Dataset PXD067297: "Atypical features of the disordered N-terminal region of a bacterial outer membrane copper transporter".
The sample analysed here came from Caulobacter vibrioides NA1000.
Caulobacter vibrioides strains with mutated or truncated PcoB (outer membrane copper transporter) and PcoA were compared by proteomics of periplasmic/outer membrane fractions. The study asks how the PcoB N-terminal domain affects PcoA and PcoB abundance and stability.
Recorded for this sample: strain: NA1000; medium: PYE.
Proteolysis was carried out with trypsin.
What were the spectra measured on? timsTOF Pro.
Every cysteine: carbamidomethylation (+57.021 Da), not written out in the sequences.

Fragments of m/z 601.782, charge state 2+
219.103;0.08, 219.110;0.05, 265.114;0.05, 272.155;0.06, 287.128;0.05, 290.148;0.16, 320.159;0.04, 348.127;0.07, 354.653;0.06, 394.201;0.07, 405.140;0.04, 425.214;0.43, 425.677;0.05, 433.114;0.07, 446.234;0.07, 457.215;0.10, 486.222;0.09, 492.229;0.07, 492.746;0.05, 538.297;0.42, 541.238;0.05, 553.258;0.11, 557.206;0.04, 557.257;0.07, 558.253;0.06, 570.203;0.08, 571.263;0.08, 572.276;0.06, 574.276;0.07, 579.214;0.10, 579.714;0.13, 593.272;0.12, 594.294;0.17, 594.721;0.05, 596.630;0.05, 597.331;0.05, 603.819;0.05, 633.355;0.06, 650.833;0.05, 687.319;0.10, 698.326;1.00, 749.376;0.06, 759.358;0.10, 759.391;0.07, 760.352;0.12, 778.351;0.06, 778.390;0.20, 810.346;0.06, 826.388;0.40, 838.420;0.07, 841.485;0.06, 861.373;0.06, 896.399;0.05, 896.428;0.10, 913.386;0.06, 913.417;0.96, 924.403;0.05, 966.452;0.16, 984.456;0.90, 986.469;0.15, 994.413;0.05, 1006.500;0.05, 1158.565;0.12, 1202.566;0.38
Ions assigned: 425.214 (y3 +YSR) | 538.297 (y4 +L) | 698.326 (y5 +C) | 826.388 (y6 +Q) | 913.417 (y7 +S) | 457.215 (y7^2+) | 984.456 (y8 +A) | 219.110 (b2 +AF) | 290.148 (b3 +A) | 778.351 (b7) | 896.399 (y7-17) | 966.452 (y8-18) | 557.257 (y9-18^2+) | 760.352 (b7-18) | 924.403 (b8-17) | 593.272 (parent-17^2+) | 1202.566 (parent)
Proposed peptides:
1. AFASQCLYSR - 99%
Modified residues: only the fixed ones
Chemical formula: C52H79N15O16S
Theoretical neutral mass: 1201.5550 Da
Cleavages seen: 6 of 9
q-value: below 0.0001
Cleavage: one end was not made by the enzyme
Stretches of unproven order: A1-F2, Y8-R10